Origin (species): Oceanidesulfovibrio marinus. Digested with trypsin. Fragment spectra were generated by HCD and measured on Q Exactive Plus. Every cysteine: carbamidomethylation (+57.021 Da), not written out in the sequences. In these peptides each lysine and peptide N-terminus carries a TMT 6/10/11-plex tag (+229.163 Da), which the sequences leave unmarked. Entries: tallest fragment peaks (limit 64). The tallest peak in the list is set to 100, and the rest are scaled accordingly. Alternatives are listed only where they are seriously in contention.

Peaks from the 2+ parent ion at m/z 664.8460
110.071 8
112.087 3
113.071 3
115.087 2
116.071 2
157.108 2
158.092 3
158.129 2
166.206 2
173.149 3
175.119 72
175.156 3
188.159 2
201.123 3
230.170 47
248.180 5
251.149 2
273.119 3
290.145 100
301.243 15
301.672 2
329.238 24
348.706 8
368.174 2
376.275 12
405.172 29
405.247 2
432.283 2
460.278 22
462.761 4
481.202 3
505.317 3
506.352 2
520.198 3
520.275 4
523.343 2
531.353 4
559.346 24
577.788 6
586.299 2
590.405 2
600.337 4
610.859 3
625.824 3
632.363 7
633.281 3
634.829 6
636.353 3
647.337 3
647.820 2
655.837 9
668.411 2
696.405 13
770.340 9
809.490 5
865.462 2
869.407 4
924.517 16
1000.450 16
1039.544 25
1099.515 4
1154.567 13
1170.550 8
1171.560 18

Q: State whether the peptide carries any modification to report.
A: No reportable modification.

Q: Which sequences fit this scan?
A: VMVHLDDDR - 99%

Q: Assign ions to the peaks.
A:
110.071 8 immonium H
112.087 3 immonium R-NH3
113.071 3 unassigned
115.087 2 unassigned
116.071 2 unassigned
157.108 2 y1-H2O
158.092 3 y1-NH3
158.129 2 unassigned
166.206 2 unassigned
173.149 3 unassigned
175.119 72 y1
175.156 3 unassigned
188.159 2 unassigned
201.123 3 unassigned
230.170 47 whole tag
248.180 5 unassigned
251.149 2 int. HL
273.119 3 y2-NH3
290.145 100 y2
301.243 15 a1
301.672 2 unassigned
329.238 24 b1
348.706 8 b4++
368.174 2 int. MVH
376.275 12 unassigned
405.172 29 y3
405.247 2 b5++
432.283 2 a2
460.278 22 b2
462.761 4 b6++
481.202 3 int. HLDD
505.317 3 unassigned
506.352 2 unassigned
520.198 3 y4
520.275 4 b7++
523.343 2 unassigned
531.353 4 a3
559.346 24 b3
577.788 6 b8++
586.299 2 unassigned
590.405 2 unassigned
600.337 4 unassigned
610.859 3 unassigned
625.824 3 unassigned
632.363 7 unassigned
633.281 3 y5
634.829 6 unassigned
636.353 3 unassigned
647.337 3 unassigned
647.820 2 unassigned
655.837 9 precursor-H2O++
668.411 2 a4
696.405 13 b4
770.340 9 y6
809.490 5 b5
865.462 2 unassigned
869.407 4 y7
924.517 16 b6
1000.450 16 y8
1039.544 25 b7
1099.515 4 unassigned
1154.567 13 b8
1170.550 8 unassigned
1171.560 18 unassigned

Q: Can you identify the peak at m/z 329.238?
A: The peak at m/z 329.238 is the ion b1, which here means the first residue (V), charge 1+.

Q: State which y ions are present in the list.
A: y1, y2, y3, y4, y5, y6, y7 and y8.

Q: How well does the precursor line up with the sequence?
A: Taking 664.8451 as the calculated m/z, the error equals +1.3 ppm.

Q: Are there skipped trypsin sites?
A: No site was missed.